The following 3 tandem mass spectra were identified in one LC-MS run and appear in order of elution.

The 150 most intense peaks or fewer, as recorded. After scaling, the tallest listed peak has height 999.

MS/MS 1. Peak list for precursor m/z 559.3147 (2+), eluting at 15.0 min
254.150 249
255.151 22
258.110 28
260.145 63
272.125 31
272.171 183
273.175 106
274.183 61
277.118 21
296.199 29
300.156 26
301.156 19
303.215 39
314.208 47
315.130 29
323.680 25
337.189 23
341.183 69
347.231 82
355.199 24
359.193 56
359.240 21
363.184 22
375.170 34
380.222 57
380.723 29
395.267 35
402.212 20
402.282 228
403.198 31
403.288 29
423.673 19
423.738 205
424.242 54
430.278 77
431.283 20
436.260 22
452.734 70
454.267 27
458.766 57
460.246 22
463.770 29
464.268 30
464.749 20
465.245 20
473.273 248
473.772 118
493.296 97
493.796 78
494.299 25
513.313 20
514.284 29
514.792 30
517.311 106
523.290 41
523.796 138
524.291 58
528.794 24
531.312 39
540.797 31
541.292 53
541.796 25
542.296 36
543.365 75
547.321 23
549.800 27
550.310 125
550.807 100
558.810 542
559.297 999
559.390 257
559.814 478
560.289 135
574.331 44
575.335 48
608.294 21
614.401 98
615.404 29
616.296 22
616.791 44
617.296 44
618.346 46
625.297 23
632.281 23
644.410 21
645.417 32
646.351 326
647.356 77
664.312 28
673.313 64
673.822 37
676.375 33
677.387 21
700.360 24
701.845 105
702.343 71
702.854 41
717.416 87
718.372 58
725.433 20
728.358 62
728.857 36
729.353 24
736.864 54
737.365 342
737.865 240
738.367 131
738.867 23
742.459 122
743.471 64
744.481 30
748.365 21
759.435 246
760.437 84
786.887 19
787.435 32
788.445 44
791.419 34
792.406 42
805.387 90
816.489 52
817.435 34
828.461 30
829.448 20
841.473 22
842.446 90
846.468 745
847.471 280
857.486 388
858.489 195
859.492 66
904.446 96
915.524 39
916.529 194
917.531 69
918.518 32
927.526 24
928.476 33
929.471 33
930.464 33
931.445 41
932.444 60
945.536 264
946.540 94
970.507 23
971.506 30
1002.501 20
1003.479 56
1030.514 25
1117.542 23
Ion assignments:
254.150 → b3-H2O
255.151 → b3-H2O 13C
303.215 → y2
323.680 → y5++
341.183 → b4-H2O
359.193 → b4
380.222 → y6++
380.723 → y6++ 13C
402.282 → y3
403.288 → y3 13C
423.738 → y7++
424.242 → y7++ 13C
454.267 → b5-H2O
464.268 → y8-H2O++
473.273 → y8++
473.772 → y8++ 13C
514.792 → y9-H2O++
517.311 → y4
523.796 → y9++
550.310 → prec-H2O++
550.807 → prec-H2O++ 13C
646.351 → y5
647.356 → y5 13C
759.435 → y6
760.437 → y6 13C
828.461 → y7-H2O
829.448 → y7-NH3
846.468 → y7
847.471 → y7 13C
927.526 → y8-H2O
945.536 → y8
946.540 → y8 13C
Peptide: ATVSLEDVRK
Reliability: firm
Close rivals: none in contention
Explained intensity: 33%
Protein: Sugar ABC transporter, ATP-binding protein (MXAN_7225, Q1CW85)
Precursor neutral mass: 1116.615 Da

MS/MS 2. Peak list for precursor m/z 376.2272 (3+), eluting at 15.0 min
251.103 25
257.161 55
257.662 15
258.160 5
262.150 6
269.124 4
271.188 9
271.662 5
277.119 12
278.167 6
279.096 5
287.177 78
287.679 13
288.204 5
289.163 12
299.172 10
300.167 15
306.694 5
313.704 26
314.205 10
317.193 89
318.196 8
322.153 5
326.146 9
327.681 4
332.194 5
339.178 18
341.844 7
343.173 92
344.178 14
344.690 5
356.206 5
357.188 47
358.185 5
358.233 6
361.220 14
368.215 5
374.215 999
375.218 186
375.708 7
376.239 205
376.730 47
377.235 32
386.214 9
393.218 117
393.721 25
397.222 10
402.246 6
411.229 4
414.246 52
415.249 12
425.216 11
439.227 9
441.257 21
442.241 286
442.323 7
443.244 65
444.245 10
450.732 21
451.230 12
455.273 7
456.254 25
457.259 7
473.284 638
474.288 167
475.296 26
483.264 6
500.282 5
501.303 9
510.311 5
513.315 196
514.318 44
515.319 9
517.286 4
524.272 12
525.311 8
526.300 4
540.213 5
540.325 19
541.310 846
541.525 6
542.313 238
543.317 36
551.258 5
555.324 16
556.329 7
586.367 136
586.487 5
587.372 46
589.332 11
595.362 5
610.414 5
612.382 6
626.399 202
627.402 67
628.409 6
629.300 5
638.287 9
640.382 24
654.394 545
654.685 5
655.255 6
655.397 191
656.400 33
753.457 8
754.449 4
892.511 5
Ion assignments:
262.150 → b5-H2O++
299.172 → int. VGAA
300.167 → y3-NH3
317.193 → y3
318.196 → y3 13C
326.146 → b3-NH3
343.173 → b3
344.178 → b3 13C
356.206 → y4-H2O
357.188 → y4-NH3
374.215 → y4
375.218 → y4 13C
414.246 → a4
415.249 → a4 13C
425.216 → b4-NH3
442.241 → b4
443.244 → b4 13C
444.245 → b4 13C2
456.254 → y5-NH3
457.259 → y5-NH3 13C
473.284 → y5
474.288 → y5 13C
513.315 → a5
514.318 → a5 13C
515.319 → a5 13C2
541.310 → b5
542.313 → b5 13C
543.317 → b5 13C2
586.367 → y6
587.372 → y6 13C
626.399 → a6
627.402 → a6 13C
628.409 → a6 13C2
654.394 → b6
655.397 → b6 13C
656.400 → b6 13C2
753.457 → b7
Peptide: ARDVVIVGAAR
Reliability: firm
Close rivals: none in contention
Explained intensity: 83%
Protein: acetyl-CoA C-acetyltransferase (MXAN_3791, Q1D5V0)
Precursor neutral mass: 1125.660 Da

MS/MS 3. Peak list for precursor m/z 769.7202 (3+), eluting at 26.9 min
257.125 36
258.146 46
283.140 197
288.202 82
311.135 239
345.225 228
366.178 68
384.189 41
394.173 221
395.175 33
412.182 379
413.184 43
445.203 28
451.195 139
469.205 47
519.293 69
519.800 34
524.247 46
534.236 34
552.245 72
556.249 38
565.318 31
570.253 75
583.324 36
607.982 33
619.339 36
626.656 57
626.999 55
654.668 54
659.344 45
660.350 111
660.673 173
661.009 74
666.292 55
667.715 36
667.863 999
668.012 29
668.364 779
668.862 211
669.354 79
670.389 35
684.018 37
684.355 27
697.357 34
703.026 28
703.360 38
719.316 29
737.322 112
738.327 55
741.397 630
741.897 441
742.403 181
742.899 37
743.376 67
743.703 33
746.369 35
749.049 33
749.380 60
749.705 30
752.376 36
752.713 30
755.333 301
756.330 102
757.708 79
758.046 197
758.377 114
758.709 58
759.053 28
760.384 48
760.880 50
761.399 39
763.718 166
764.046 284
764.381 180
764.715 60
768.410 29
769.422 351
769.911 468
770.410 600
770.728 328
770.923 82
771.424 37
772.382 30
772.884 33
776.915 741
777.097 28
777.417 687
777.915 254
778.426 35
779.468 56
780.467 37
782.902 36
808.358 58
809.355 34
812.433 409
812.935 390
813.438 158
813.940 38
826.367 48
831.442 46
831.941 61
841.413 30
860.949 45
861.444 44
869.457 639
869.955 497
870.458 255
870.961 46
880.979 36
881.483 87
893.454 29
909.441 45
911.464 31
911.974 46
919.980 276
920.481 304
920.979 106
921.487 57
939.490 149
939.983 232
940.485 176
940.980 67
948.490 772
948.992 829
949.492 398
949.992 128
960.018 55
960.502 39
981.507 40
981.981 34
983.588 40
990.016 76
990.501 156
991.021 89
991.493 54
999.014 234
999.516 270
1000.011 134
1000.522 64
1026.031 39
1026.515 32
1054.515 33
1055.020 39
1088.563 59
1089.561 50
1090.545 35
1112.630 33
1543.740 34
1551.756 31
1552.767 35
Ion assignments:
257.125 → int. NAA
283.140 → a4
311.135 → b4
345.225 → y3
384.189 → a5
394.173 → b5-H2O
395.175 → b5-H2O 13C
412.182 → b5
413.184 → b5 13C
451.195 → b6-H2O
469.205 → b6
519.293 → y9++
519.800 → y9++ 13C
552.245 → b7-H2O
570.253 → b7
619.339 → y11++
659.344 → y12-NH3++
667.863 → y12++
668.364 → y12++ 13C
668.862 → y12++ 13C2
670.389 → y6
737.322 → b9-H2O
738.327 → b9-H2O 13C
741.397 → y13++
741.897 → y13++ 13C
742.403 → y13++ 13C2
742.899 → y13++ 13C3
755.333 → b9
756.330 → b9 13C
763.718 → prec-H2O+++
764.046 → prec-NH3+++
764.381 → prec-NH3+++ 13C
764.715 → prec-NH3+++ 13C2
776.915 → y14++
777.417 → y14++ 13C
777.915 → y14++ 13C2
808.358 → b10-H2O
809.355 → b10-H2O 13C
812.433 → y15++
812.935 → y15++ 13C
813.438 → y15++ 13C2
813.940 → y15++ 13C3
826.367 → b10
860.949 → y16-NH3++
861.444 → y16-NH3++ 13C
869.457 → y16++
869.955 → y16++ 13C
870.458 → y16++ 13C2
870.961 → y16++ 13C3
881.483 → y8
911.464 → y17-NH3++
919.980 → y17++
920.481 → y17++ 13C
920.979 → y17++ 13C2
921.487 → y17++ 13C3
939.490 → y18-H2O++
939.983 → y18-NH3++
948.490 → y18++
948.992 → y18++ 13C
949.492 → y18++ 13C2
949.992 → y18++ 13C3
990.016 → y19-H2O++
990.501 → y19-NH3++
999.014 → y19++
999.516 → y19++ 13C
1000.011 → y19++ 13C2
Peptide: [-17.0265]-QAGATGTNAAFPAERPNPLDAVR
Reliability: firm
Close rivals: none in contention
Explained intensity: 72%
Protein: DUF1521 domain-containing protein (MXAN_2458, Q1D9J5)
Precursor neutral mass: 2306.139 Da
Likely interfering peptide: AAFHELVTAVPDIR/2 at m/z 769.92, with y2 288.202, b5 556.249, b7 768.410, b9 940.485, y9 983.588, y10 1112.630

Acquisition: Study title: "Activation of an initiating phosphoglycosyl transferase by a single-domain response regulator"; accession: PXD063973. This sample is of Myxococcus xanthus DK 1622 origin. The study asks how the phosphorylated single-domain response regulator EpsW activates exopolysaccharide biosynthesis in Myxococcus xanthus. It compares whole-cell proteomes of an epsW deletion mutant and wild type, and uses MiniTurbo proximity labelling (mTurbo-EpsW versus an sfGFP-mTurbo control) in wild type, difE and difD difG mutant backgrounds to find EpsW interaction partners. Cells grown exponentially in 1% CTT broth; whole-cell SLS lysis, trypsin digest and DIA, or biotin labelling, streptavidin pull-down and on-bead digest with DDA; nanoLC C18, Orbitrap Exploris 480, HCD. Recorded for this sample: strain: DK1622 background; material: cells. The sample was digested using trypsin. The mass spectrometer used was Orbitrap Exploris 480, with HCD as the fragmentation method.